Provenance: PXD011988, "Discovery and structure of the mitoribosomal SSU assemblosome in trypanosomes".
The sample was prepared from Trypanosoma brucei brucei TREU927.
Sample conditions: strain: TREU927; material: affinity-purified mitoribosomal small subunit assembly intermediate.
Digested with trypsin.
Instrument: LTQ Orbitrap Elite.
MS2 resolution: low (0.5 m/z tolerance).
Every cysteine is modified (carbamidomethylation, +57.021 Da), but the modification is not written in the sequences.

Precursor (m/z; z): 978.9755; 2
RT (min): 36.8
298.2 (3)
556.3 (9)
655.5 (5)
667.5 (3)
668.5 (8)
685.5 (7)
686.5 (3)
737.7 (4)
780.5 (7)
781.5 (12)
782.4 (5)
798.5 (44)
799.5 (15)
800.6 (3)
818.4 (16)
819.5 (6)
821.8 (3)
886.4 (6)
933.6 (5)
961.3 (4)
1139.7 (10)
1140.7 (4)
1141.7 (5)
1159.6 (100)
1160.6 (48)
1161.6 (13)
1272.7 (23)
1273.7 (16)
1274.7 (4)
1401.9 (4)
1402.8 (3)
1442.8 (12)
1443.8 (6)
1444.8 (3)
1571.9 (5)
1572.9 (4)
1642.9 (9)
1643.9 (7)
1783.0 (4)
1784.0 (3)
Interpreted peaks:
  556.3 y4
  655.5 y5 +V
  818.4 y6 +Y
  933.6 y7 +D
  1159.6 y9 +PE
  1272.7 y10 +L
  1442.8 y12 +GL
  1571.9 y13 +E
  1642.9 y14 +A
  685.5 b6
  798.5 b7 +L
  1139.7 b10 +PED
  1401.9 b12 +YV
  1783.0 b15 +HED
  1141.7 y9-18
  298.2 b2-17
  667.5 b6-18
  668.5 b6-17
  780.5 b7-18
  781.5 b7-17
  686.5 b6 M+1
  782.4 b7-17 M+1
  799.5 b7 M+1
  819.5 y6 M+1
  1140.7 b10 M+1
  1160.6 y9 M+1
  1273.7 y10 M+1
  1402.8 b12 M+1
  1443.8 y12 M+1
  1572.9 y13 M+1
  1643.9 y14 M+1
  1784.0 b15 M+1
ID: WKAEGLLPEDYVHEDR (confidence 0.99)
Modifications: none
Formula: C88H129N23O28
Error: -0.7 ppm
Matched intensity: 91%
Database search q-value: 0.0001
Organism: Trypanosoma brucei
Residues whose order the peaks leave open: W1-K2, G5-L6, P8-E9, H13-D15